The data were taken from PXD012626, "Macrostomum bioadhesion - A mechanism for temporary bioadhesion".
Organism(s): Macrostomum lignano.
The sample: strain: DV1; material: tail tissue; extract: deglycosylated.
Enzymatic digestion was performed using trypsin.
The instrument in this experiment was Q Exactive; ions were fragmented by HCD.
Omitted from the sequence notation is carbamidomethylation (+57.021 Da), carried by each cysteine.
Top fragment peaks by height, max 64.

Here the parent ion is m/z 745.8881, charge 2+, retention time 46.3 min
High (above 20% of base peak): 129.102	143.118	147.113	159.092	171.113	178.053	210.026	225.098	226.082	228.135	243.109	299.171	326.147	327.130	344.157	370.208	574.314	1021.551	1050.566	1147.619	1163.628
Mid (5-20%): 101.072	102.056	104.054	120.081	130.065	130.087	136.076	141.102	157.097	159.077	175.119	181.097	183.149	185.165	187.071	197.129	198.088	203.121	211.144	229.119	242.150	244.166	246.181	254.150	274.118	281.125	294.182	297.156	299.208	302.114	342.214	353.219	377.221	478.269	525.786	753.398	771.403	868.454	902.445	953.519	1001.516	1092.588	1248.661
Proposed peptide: QNTPPSLFQTMVK [0.99]
Modifications: none | Error: +1.2 ppm | Intensity explained: 42% | Precursor neutral mass: 1489.762 Da | Order not fixed by the main ion series: Q1-N2, S6-L7, F8-Q9
Fragment ions: 1147.619 is y10, 243.109 is b2, 574.314 is y10 2+, 226.082 is b2-NH3, 1050.566 is y9, 225.098 is b2-H2O, 147.113 is y1, 344.157 is b3, 129.102 is y1-H2O, 326.147 is b3-H2O, 327.130 is b3-NH3, 753.398 is y6, 101.072 is a1, 120.081 is immonium F, 525.786 is y9 2+, 130.087 is y1-NH3, 246.181 is y2, 104.054 is immonium M, 953.519 is y8, 478.269 is y4, 1248.661 is y11, 377.221 is y3